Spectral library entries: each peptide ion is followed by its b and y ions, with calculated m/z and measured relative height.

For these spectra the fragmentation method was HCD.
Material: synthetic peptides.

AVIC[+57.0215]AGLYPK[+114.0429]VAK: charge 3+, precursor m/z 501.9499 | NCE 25
147.113 7 y1
171.113 27 b2
218.150 6 y2
284.197 3 b3
317.218 5 y3
328.708 42 y5++
410.240 12 y6++
444.228 3 b4
495.293 4 y8++
515.265 12 b5
530.811 3 y9++
559.356 7 y4
572.286 19 b6
594.316 6 b10++
610.826 32 y10++
656.409 100 y5
667.368 58 y11++
685.370 25 b7
716.903 2 y12++
819.472 29 y6
848.433 3 b8
932.556 4 y7
989.578 17 y8
1060.615 25 y9
1220.646 2 y10

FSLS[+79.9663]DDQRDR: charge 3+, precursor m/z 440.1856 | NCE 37
175.119 63 y1
223.627 1 y3++
235.108 8 b2
287.656 100 y4++
290.146 14 y2
345.170 51 y5++
402.683 12 y6++
515.206 4 b8++
574.306 3 y4
689.333 2 y5

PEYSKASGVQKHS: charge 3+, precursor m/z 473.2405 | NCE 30
106.050 5 y1
227.103 60 b2
243.109 48 y2
299.669 2 y5++
303.150 3 b5++
328.180 5 y6++
338.669 9 b6++
371.204 9 y3
371.696 13 y7++
382.185 7 b7++
390.166 10 b3
407.214 8 y8++
410.695 3 b8++
460.230 3 b9++
471.262 13 y9++
477.198 7 b4
499.262 12 y4
514.778 26 y10++
524.259 2 b10++
588.306 15 b11++
596.309 100 y11++
598.331 5 y5
605.293 6 b5
655.352 17 y6
660.831 74 y12++
676.330 4 b6
742.384 22 y7
763.362 2 b7
813.421 17 y8
919.452 3 b9
941.516 3 y9
1028.548 3 y10
1047.510 3 b10

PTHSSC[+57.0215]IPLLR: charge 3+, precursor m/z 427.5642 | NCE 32
175.119 12 y1
249.674 15 y4++
255.619 2 b5++
288.203 8 y2
335.634 5 b6++
336.167 3 b3
401.287 14 y3
423.199 3 b4
498.340 100 y4
510.231 4 b5
611.424 3 y5
670.261 18 b6

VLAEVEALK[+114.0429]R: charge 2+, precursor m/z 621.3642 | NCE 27
175.119 10 y1
213.160 55 b2
284.197 22 b3
413.239 34 b4
415.248 9 y6++
417.257 17 y2
479.769 4 y7++
512.308 11 b5
515.288 36 y8++
530.341 20 y3
571.830 16 y9++
601.378 39 y4
641.350 6 b6
712.388 8 b7
730.421 90 y5
825.472 2 b8
829.489 63 y6
958.532 43 y7
1029.569 100 y8
1067.609 3 b9
1142.653 4 y9

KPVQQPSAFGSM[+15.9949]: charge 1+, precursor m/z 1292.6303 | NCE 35
166.053 4 y1
226.155 12 b2
253.085 5 y2
310.107 7 y3
325.223 16 b3
457.175 16 y4
528.212 5 y5
581.341 100 b5
615.244 2 y6
678.393 7 b6
712.297 56 y7
765.425 12 b7
836.462 27 b8
840.356 4 y8
968.414 2 y9
983.531 27 b9
1040.552 8 b10
1127.584 11 b11
1164.535 4 y11

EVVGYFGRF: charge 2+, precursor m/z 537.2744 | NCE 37
166.086 2 y1
229.118 26 b2
322.187 2 y2
345.174 2 y5++
379.209 22 y3
526.277 40 y4
689.341 20 y5
746.362 100 y6
845.430 62 y7
944.499 1 y8

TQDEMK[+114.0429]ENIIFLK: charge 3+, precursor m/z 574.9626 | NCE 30
147.113 52 y1
230.114 75 b2
260.197 47 y2
317.220 2 y5++
345.140 18 b3
374.242 10 y6++
407.265 89 y3
424.184 3 b6++
474.183 25 b4
488.706 2 b7++
520.349 100 y4
545.727 6 b8++
559.832 24 y8++
602.269 6 b9++
605.224 17 b5
625.352 32 y9++
633.433 36 y5
689.874 4 y10++
811.416 2 y12++
847.361 4 b6
876.519 61 y7
976.404 6 b7
1090.447 5 b8
1118.657 12 y8
1203.531 3 b9
1249.697 3 y9